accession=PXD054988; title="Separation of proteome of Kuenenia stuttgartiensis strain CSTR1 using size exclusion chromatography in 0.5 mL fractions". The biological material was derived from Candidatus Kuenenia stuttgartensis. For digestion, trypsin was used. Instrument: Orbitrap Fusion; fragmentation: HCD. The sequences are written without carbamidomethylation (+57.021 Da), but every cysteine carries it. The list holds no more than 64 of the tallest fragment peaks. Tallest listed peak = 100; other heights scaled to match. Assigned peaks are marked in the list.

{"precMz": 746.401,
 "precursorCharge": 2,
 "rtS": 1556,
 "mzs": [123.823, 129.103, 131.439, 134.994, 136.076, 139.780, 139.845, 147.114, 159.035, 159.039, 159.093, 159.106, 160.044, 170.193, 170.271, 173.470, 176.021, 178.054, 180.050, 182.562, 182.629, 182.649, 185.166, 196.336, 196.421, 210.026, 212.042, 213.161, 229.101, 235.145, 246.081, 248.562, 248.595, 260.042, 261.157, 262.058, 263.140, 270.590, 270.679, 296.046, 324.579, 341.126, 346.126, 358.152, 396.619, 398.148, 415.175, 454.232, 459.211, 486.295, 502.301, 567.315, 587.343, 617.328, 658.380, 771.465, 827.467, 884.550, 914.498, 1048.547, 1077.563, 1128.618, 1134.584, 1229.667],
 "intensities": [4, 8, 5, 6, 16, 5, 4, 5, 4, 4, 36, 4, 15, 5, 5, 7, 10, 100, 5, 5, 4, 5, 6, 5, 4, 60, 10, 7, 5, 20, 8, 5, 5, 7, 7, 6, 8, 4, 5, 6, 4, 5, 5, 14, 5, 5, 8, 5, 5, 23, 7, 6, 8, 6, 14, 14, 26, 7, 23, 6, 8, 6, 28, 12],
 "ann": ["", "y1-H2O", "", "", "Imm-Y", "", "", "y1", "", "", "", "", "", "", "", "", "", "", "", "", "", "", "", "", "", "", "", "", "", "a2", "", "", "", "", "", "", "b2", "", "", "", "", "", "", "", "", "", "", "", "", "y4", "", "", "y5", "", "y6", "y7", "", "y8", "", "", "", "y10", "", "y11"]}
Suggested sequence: VYTDELIATPLEK, very strong, 99%
Modifications: none | Formula: C68H110N14O23 | Theoretical neutral mass: 1490.7868 Da | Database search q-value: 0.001 | Source protein: Uncharacterized protein (KsCSTR_47470, A0A6G7GXP1) | Organism: Kuenenia stuttgartiensis | Observed mass: 1490.787 Da | Order not shown by the fragments: V1-Y2, D4-E5, P10-E12